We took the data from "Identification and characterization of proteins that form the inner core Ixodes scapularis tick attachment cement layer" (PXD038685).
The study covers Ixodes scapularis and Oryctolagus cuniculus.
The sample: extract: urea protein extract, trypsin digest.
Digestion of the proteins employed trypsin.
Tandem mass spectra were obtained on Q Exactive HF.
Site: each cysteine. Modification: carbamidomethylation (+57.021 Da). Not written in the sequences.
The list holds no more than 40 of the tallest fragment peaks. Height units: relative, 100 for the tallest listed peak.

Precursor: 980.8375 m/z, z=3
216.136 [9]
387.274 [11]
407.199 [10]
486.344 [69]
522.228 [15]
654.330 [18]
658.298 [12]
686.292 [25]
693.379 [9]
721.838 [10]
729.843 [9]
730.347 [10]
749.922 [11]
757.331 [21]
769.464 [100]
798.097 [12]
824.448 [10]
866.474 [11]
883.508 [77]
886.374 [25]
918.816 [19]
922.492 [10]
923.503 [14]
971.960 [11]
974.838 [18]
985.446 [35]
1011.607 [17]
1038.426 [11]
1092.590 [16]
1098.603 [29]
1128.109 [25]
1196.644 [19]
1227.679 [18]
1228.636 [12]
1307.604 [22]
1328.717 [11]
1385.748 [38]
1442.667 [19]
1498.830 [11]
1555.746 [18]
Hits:
1. ADASGFHAEVITNELGTESKNPADVVIR 99%
Mods: none; Chemical formula: C126H202N36O45; Calculated monoisotopic mass: 2939.4625 Da; Precursor error: +9.6 ppm; Matched intensity: 77%; Backbone bonds with an ion: 15 of 27; From protein: Cuticular protein, putative (IscW_ISCW008454, B7PRE4); Protein's organism: Ixodes scapularis; Precursor neutral mass: 2939.491 Da; Peptide ends: one end was not made by the enzyme
Peaks accounted for:
- int(SK), 216.136
- y(3), 387.274
- y(4), 486.344
- a(7), 658.298
- b(7), 686.292
- y(13)^2, 693.379
- b(14)^2, 721.838
- y(14)^2, 749.922
- b(8), 757.331
- y(7), 769.464
- y(8)-NH3, 866.474
- y(8), 883.508
- b(9), 886.374
- y(26)^3, 918.816
- precursor-H2O^3, 974.838
- b(10), 985.446
- y(9), 1011.607
- y(20)^2, 1092.590
- y(21)^2, 1128.109
- y(22)^2, 1196.644
- y(11), 1227.679
- y(12), 1328.717
- y(13), 1385.748
- b(14), 1442.667
- y(14), 1498.830
- b(15), 1555.746